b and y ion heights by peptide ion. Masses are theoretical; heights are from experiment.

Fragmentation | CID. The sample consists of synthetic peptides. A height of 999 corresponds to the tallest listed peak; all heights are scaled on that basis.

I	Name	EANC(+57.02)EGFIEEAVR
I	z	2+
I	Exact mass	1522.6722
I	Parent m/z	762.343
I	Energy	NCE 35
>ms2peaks
274.187/74 (y2+); 315.130/38 (b3+); 345.224/173 (y3+); 432.235/6 (y7++); 474.267/350 (y4+)
475.161/124 (b4+); 525.267/5 (y9++); 603.310/975 (y5+); 604.203/400 (b5+); 605.282/194 (y10++)
661.225/26 (b6+); 662.304/536 (y11++); 697.822/28 (y12++); 716.394/919 (y6+); 808.293/73 (b7+)
863.462/264 (y7+); 920.484/999 (y8+); 921.377/642 (b8+); 1049.526/327 (y9+); 1050.420/258 (b9+)
1179.462/63 (b10+); 1209.557/110 (y10+); 1250.499/32 (b11+); 1323.600/23 (y11+); 1349.568/107 (b12+)
1394.637/1 (y12+)

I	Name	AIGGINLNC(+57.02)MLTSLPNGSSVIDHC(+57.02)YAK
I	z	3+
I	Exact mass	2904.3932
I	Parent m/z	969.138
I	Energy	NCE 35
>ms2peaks
299.171/21 (b4+); 381.213/8 (y3+); 397.169/14 (y6++); 412.255/35 (b5+); 453.711/13 (y7++)
503.245/12 (y8++); 526.298/52 (b6+); 541.244/24 (y4+); 546.761/16 (y9++); 590.277/16 (y10++)
618.788/33 (y11++); 639.382/49 (b7+); 675.809/38 (y12++); 678.303/50 (y5+); 724.335/488 (y13++)
753.425/35 (b8+); 780.877/158 (y14++); 793.330/37 (y6+); 824.393/168 (y15++); 874.917/311 (y16++)
906.414/65 (y7+); 913.456/48 (b9+); 931.459/114 (y17++); 996.979/143 (y18++); 1005.482/28 (y8+)
1044.496/45 (b10+); 1076.995/293 (y19++); 1092.514/37 (y9+); 1134.016/741 (y20++); 1157.581/53 (b11+)
1179.546/27 (y10+); 1190.558/310 (y21++); 1236.568/29 (y11+); 1247.580/999 (y22++); 1258.628/44 (b12+)
1304.122/60 (y23++); 1332.633/137 (y24++); 1344.633/41 (b25++); 1345.660/31 (b13+); 1350.611/32 (y12+)
1361.143/559 (y25++); 1380.151/28 (b26++); 1417.685/3 (y26++); 1447.663/127 (y13+); 1458.744/44 (b14+)
1555.797/5 (b15+); 1560.748/14 (y14+); 1647.780/10 (y15+); 1669.840/3 (b16+); 1726.861/6 (b17+)
1748.827/5 (y16+); 1813.894/1 (b18+); 1861.911/2 (y17+); 1999.994/2 (b20+)

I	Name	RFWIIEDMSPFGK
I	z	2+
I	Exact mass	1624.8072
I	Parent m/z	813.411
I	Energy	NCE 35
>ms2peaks
304.177/13 (b2+); 351.203/59 (y3+); 391.181/5 (y7++); 423.237/4 (b6++); 448.255/480 (y4+)
455.702/3 (y8++); 480.751/3 (b7++); 490.256/36 (b3+); 512.244/1 (y9++); 535.287/120 (y5+)
546.271/5 (b8++); 589.787/12 (b9++); 603.340/122 (b4+); 638.313/19 (b10++); 661.826/8 (y11++)
666.328/566 (y6+); 711.847/9 (b11++); 716.424/201 (b5+); 735.360/3 (y12++); 740.358/18 (b12++)
781.355/241 (y7+); 845.467/229 (b6+); 910.398/132 (y8+); 960.494/999 (b7+); 1023.482/122 (y9+)
1091.534/234 (b8+); 1136.566/46 (y10+); 1178.566/800 (b9+); 1275.619/8 (b10+); 1322.645/34 (y11+)
1422.688/209 (b11+); 1469.713/52 (y12+); 1479.709/123 (b12+)

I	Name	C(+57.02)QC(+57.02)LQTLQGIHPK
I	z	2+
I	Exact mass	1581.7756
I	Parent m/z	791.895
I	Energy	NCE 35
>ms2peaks
244.166/186 (y2+); 289.096/189 (b2+); 340.198/14 (y6++); 381.224/446 (y3+); 447.264/4 (y8++)
449.127/400 (b3+); 494.309/61 (y4+); 511.293/54 (y9++); 551.330/726 (y5+); 562.211/255 (b4+)
567.835/40 (y10++); 647.850/205 (y11++); 670.316/103 (b11++); 679.389/570 (y6+); 690.270/265 (b5+)
893.520/999 (y8+); 904.402/201 (b7+); 1021.579/723 (y9+); 1032.460/159 (b8+); 1089.482/103 (b9+)
1134.663/394 (y10+); 1202.566/415 (b10+); 1294.694/524 (y11+); 1339.625/881 (b11+)

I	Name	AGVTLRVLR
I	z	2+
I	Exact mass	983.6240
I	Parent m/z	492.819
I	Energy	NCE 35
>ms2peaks
175.119/458 (y1+); 228.134/66 (b3+); 272.190/19 (y4++); 288.203/84 (y2+); 299.687/14 (b6++)
328.732/142 (y5++); 329.182/142 (b4+); 349.221/18 (b7++); 379.256/123 (y6++); 387.271/212 (y3+)
405.763/16 (b8++); 428.790/96 (y7++); 442.266/44 (b5+); 457.301/104 (y8++); 543.373/45 (y4+)
598.367/180 (b6+); 656.457/33 (y5+); 697.436/304 (b7+); 757.504/62 (y6+); 810.520/999 (b8+)
856.573/72 (y7+); 913.594/1 (y8+)

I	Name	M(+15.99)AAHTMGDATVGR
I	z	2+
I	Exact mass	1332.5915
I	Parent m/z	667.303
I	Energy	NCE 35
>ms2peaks
219.080/69 (b2+); 290.117/98 (b3+); 427.176/228 (b4+); 432.257/71 (y4+); 451.678/122 (b9++)
454.219/78 (y9++); 502.202/66 (b10++); 503.294/999 (y5+); 522.748/536 (y10++); 528.224/355 (b5+)
551.736/627 (b11++); 558.267/219 (y11++); 580.247/219 (b12++); 618.321/555 (y6+); 659.264/461 (b6+)
675.342/345 (y7+); 716.285/47 (b7+); 806.383/600 (y8+); 831.312/619 (b8+); 902.349/36 (b9+)
907.430/827 (y9+); 1044.489/678 (y10+); 1159.487/73 (b12+); 1186.563/173 (y12+)

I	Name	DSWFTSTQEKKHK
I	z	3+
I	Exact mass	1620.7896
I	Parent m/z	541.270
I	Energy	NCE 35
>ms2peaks
203.066/70 (b2+); 270.684/8 (y4++); 284.172/26 (y2+); 335.206/11 (y5++); 389.146/113 (b3+)
399.235/6 (y6++); 412.267/12 (y3+); 449.759/39 (y7++); 493.275/133 (y8++); 536.214/23 (b4+)
540.362/1 (y4+); 617.333/892 (y10++); 637.262/22 (b5+); 669.404/17 (y5+); 669.820/17 (b11++)
710.373/999 (y11++); 724.294/9 (b6+); 738.349/45 (b12++); 753.889/12 (y12++); 797.463/2 (y6+)
825.341/5 (b7+); 898.510/1 (y7+); 953.400/5 (b8+); 985.543/1 (y8+); 1082.443/2 (b9+)
1086.590/1 (y9+); 1210.537/1 (b10+); 1338.632/1 (b11+)

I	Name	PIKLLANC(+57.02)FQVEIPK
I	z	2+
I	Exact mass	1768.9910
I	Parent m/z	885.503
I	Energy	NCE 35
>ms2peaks
339.239/392 (b3+); 357.250/478 (y3+); 452.323/647 (b4+); 486.292/761 (y4+); 529.297/58 (b9++)
565.407/711 (b5+); 567.784/117 (y9++); 585.361/404 (y5+); 593.326/147 (b10++); 603.303/142 (y10++)
636.444/874 (b6+); 707.382/471 (b12++); 713.419/502 (y6+); 716.387/142 (y12++); 750.487/857 (b7+)
763.924/288 (b13++); 812.450/307 (b14++); 836.976/346 (y14++); 860.488/851 (y7+); 910.518/304 (b8+)
1020.518/380 (y8+); 1057.586/223 (b9+); 1134.561/879 (y9+); 1185.645/291 (b10+); 1205.598/999 (y10+)
1284.713/367 (b11+); 1318.682/638 (y11+); 1413.756/379 (b12+); 1431.766/202 (y12+); 1526.840/521 (b13+)
1559.861/30 (y13+)

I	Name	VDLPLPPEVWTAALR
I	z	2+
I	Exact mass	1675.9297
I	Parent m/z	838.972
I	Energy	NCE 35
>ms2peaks
288.203/20 (y2+); 328.187/16 (b3+); 425.239/29 (b4+); 430.277/12 (y4+); 473.261/17 (y8++)
521.788/15 (y9++); 531.325/34 (y5+); 538.324/399 (b5+); 570.314/527 (y10++); 635.376/50 (b6+)
675.382/703 (y12++); 717.404/25 (y6+); 731.924/78 (y13++); 732.429/40 (b7+); 789.438/85 (y14++)
816.473/137 (y7+); 861.472/7 (b8+); 960.540/42 (b9+); 1042.568/71 (y9+); 1139.621/999 (y10+)
1146.619/8 (b10+); 1247.667/16 (b11+); 1252.705/38 (y11+); 1318.704/8 (b12+); 1349.758/109 (y12+)
1389.741/23 (b13+); 1462.842/7 (y13+); 1502.825/7 (b14+)